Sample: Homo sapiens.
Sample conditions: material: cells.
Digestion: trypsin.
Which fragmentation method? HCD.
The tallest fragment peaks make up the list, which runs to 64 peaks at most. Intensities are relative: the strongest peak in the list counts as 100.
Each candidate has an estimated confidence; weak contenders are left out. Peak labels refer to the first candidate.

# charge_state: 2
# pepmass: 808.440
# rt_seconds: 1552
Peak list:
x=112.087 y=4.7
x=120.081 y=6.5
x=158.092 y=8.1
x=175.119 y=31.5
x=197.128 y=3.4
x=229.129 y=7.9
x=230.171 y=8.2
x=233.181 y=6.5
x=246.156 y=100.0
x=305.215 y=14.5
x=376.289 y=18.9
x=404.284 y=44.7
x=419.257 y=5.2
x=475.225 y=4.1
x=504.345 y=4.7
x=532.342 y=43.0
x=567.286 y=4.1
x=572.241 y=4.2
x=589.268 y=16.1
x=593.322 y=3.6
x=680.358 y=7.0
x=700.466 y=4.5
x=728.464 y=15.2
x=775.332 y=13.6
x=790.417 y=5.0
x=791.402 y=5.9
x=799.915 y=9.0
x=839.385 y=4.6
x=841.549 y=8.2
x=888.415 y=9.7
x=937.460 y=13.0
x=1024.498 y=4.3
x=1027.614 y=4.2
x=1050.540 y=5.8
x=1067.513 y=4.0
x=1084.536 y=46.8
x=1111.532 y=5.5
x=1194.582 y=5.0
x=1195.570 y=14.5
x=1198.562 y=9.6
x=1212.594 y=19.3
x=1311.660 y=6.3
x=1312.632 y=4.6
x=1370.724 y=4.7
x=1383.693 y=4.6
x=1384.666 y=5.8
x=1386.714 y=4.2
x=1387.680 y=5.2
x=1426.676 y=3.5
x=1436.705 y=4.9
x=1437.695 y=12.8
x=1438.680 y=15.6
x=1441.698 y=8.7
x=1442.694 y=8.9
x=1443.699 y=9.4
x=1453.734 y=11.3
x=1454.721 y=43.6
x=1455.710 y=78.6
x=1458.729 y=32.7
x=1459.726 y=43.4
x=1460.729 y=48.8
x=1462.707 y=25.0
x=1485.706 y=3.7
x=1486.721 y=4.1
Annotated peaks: 112.087 = immonium R-17 | 158.092 = y1-17 | 175.119 = y1 | 197.128 = int PV | 229.129 = y2-17 | 246.156 = y2 | 305.215 = cleaved tag | 376.289 = a1 | 404.284 = b1 | 475.225 = y5 | 504.345 = a2 | 532.342 = b2 | 572.241 = y6-17 | 589.268 = y6 | 700.466 = a4 | 728.464 = b4 | 775.332 = y8 | 841.549 = b5 | 888.415 = y9 | 1027.614 = b7 | 1067.513 = y11-17 | 1084.536 = y11 | 1194.582 = y12-18 | 1195.570 = y12-17 | 1212.594 = y12 | 1370.724 = b11
Candidate peptides: {"(tmtpro)-VQPVIGENGGDAR": 0.99}
Chemical formula: C62[13C]7H115N19[15N]2O23
Share of listed intensity explained: 48%
Bonds covered: 8 of 12
Species: Homo sapiens
Probable co-eluting peptide: (tmtpro)-NSSSEQLFSSAR/2 at m/z 808.91, with 567.286 = y5 | 593.322 = b3 | 680.358 = b4 | 937.460 = b6 | 1024.498 = y9 | 1050.540 = b7 | 1111.532 = y10 | 1198.562 = y11